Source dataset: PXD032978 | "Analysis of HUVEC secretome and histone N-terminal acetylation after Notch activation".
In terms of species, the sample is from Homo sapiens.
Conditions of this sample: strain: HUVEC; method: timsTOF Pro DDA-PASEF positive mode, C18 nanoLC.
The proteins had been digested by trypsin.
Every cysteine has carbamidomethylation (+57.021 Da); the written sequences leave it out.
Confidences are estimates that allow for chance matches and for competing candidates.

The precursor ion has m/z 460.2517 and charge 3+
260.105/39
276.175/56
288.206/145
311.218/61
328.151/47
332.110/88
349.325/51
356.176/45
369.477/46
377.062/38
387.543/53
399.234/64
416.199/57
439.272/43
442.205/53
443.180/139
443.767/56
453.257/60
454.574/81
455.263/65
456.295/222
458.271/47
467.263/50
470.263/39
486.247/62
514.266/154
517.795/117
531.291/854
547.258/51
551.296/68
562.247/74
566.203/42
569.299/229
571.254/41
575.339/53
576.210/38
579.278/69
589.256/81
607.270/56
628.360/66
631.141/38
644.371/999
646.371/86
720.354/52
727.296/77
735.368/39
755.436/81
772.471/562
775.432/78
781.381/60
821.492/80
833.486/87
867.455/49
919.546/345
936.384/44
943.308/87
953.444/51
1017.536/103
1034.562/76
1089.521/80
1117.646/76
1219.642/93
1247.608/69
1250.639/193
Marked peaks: 288.206 = y2; 531.291 = y4; 644.371 = y5; 772.471 = y6; 919.546 = y7; 1034.562 = y8; 517.795 = y8^2; 1250.639 = y10; 607.270 = b5; 735.368 = b6; 399.234 = y3-H2O; 514.266 = y4-NH3; 755.436 = y6-NH3; 1017.536 = y8-NH3; 328.151 = b3-NH3; 443.180 = b4-NH3; 589.256 = b5-H2O; 579.278 = a5; 454.574 = precursor-NH3^3; 332.110 = DTD internal; 470.263 = LNEL internal
Top hit: KDTDFKLNELR
Posterior probability: 99%
Elemental formula: C60H99N17O20; Theoretical neutral mass: 1377.7252 Da; Precursor mass error: +5.8 ppm; Intensity explained: 60%; Neutral mass: 1377.733 Da; Order taken from the database: D2-T3, N8-E9, L10-R11